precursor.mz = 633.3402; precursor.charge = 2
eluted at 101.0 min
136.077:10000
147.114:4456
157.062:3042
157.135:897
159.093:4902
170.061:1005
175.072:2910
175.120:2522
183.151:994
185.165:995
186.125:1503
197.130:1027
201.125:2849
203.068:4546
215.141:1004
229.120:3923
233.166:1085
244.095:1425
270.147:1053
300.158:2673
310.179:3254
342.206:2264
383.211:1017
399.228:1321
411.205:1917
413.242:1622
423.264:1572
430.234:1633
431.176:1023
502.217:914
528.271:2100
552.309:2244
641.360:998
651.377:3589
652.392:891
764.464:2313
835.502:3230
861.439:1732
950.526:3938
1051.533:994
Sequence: SDLDAIVEIYK
Confidence in the match: near certain, 99%
Close rivals: none
Monoisotopic mass: 1264.6551 Da | Mass error: +8.5 ppm | Share of listed intensity explained: 64% | Bonds covered: 9 of 10 | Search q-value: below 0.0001 | Protein match: Uncharacterized protein (A0A8R1WLT4) | Location: 147-157 | Species: Bombyx mori
Annotated peaks:
136.077:10000 "imm(Y)"
147.114:4456 "y1"
157.062:3042 "?"
157.135:897 "?"
159.093:4902 "?"
170.061:1005 "?"
175.072:2910 "a2"
175.120:2522 "?"
183.151:994 "?"
185.165:995 "?"
186.125:1503 "?"
197.130:1027 "?"
201.125:2849 "internal-DL-CO"
203.068:4546 "b2"
215.141:1004 "?"
229.120:3923 "internal-DL"
233.166:1085 "?"
244.095:1425 "?"
270.147:1053 "?"
300.158:2673 "internal-LDA"
310.179:3254 "y2"
342.206:2264 "internal-IVE"
383.211:1017 "?"
399.228:1321 "internal-DAIV"
411.205:1917 "?"
413.242:1622 "internal-LDAI"
423.264:1572 "y3"
430.234:1633 "?"
431.176:1023 "b4"
502.217:914 "b5"
528.271:2100 "?"
552.309:2244 "y4"
641.360:998 "?"
651.377:3589 "y5"
652.392:891 "?"
764.464:2313 "y6"
835.502:3230 "y7"
861.439:1732 "?"
950.526:3938 "y8"
1051.533:994 "?"

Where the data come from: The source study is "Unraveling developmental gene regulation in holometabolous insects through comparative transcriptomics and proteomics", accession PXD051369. Taxon: Bombyx mori. Sample details: material: whole animal; time: egg, freshly laid (white); stage: egg. Protein cleavage by trypsin. Instrument: Orbitrap Exploris 480; fragmentation: HCD.